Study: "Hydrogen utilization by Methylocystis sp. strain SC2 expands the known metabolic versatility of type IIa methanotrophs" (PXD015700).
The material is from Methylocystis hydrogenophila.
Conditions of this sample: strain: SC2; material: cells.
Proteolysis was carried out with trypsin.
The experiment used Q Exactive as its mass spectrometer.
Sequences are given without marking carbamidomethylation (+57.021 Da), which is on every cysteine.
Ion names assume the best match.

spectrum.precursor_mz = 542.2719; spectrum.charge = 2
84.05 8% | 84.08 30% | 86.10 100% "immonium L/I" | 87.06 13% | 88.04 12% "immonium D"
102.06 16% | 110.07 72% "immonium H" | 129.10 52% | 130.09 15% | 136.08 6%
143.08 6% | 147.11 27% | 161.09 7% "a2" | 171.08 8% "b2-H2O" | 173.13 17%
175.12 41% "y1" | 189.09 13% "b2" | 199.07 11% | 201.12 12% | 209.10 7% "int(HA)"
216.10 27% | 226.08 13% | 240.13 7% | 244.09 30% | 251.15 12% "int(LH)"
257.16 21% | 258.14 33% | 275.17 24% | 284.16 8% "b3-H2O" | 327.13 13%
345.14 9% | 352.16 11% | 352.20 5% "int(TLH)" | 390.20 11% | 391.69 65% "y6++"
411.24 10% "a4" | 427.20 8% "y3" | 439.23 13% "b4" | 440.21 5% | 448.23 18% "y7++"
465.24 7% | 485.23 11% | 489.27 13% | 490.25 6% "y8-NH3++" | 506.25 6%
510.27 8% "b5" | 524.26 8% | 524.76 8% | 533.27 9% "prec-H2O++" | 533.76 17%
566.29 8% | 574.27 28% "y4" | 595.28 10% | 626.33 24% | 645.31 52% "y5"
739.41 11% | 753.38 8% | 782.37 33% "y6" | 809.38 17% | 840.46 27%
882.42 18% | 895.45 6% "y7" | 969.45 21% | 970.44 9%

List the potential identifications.
STLHAFHDR [99%]